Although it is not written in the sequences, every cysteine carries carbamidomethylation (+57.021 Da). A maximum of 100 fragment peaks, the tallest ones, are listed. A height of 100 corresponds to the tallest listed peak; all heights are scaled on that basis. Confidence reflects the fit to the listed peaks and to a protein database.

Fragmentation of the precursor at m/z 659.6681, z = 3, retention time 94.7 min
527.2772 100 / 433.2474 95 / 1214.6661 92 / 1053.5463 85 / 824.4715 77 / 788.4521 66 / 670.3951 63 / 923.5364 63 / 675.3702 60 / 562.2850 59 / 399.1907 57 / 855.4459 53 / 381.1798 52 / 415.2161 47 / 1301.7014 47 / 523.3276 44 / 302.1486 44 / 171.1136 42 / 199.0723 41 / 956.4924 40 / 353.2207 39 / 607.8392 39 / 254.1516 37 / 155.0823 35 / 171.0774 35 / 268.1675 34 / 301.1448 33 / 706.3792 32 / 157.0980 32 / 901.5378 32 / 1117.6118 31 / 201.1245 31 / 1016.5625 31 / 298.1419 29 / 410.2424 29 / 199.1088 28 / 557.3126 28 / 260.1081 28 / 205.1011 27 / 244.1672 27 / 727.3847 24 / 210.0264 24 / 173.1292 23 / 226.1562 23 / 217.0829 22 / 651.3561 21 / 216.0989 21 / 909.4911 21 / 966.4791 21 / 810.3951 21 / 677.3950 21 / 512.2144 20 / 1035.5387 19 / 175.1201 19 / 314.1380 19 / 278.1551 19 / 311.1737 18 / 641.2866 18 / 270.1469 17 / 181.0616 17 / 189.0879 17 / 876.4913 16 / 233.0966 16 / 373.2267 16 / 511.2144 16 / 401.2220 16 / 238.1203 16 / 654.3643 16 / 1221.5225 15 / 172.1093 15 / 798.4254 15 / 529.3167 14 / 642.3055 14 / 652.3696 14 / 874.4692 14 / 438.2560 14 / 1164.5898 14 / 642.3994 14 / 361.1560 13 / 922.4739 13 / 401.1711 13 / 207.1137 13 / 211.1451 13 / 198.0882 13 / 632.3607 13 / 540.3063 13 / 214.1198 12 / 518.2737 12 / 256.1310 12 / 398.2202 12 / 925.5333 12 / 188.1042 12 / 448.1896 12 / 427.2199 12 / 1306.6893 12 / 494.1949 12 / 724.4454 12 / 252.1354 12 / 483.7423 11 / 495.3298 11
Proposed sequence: ESVTMQSPTDILLFHMK [99%]
Mods: none; Chemical formula: C87H141N21O27S2; Backbone bonds with an ion: 11 of 16; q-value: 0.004; Precursor neutral mass: 1975.982 Da
Marked peaks:
- 1214.6661: y10
- 788.4521: y6
- 675.3702: y5
- 562.2850: y4
- 399.1907: b4-H2O
- 415.2161: y3
- 1301.7014: y11
- 199.0723: b2-H2O
- 607.8392: y10(2+)
- 706.3792: y12-H2O(2+)
- 901.5378: y7
- 1117.6118: y9
- 1016.5625: y8
- 298.1419: b3-H2O
- 217.0829: b2
- 651.3561: y11(2+)
- 314.1380: internal PTD
- 278.1551: y2
- 189.0879: a2
- 361.1560: internal TMQ
- 401.1711: internal SPTD
- 540.3063: internal PTDIL
- 398.2202: internal LFH
- 448.1896: internal TMQS
- 427.2199: internal PTDI

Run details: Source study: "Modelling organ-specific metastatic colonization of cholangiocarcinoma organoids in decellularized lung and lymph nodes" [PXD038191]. The sample was sourced from Homo sapiens. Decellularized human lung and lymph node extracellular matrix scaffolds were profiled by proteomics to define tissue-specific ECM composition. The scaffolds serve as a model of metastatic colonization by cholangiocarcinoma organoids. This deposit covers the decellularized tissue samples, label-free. Recorded for this sample: material: decellularized lung tissue. Cleaved with trypsin. Fragment spectra were generated by HCD and measured on Orbitrap Fusion Lumos.